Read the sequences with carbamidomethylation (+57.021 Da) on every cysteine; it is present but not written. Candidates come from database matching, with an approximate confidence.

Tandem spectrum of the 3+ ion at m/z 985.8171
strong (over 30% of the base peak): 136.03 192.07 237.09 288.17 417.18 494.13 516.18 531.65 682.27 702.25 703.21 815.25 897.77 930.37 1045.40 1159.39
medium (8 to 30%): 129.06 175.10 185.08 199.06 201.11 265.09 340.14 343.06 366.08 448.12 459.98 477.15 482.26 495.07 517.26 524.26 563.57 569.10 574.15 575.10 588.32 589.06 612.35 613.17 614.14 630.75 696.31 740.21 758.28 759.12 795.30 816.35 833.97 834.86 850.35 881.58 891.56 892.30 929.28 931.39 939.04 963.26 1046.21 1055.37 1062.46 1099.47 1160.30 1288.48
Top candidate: YTPGPNQPDKEVLLDENDDLWVELR, confident
Modified residues: none
Share of listed intensity explained: 46%
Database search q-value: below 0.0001
From protein: Protein ROP (Rop, Q07327)
Species: Drosophila melanogaster
Fragment matches: 136.03 -> immonium Y, 175.10 -> y1, 237.09 -> a2, 265.09 -> b2, 288.17 -> y2, 417.18 -> y3, 516.18 -> y4 or b5, 613.17 -> b6-NH3, 702.25 -> y5, 703.21 -> y5 M+1, 740.21 -> b7-H2O, 758.28 -> b7, 815.25 -> y6 or y13²⁺, 897.77 -> y23³⁺, 929.28 -> y15²⁺, 930.37 -> y7, 1045.40 -> y8, 1046.21 -> y8 M+1, 1099.47 -> y18²⁺, 1159.39 -> y9, 1160.30 -> y9 M+1, 1288.48 -> y10

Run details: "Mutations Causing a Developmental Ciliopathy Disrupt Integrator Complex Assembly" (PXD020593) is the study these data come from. The study's record names Drosophila melanogaster and Homo sapiens. Sample details: strain: S2. Proteolysis was carried out with trypsin. MS used: Orbitrap Fusion. Fragments were measured at unit resolution, so match them within 0.5 m/z.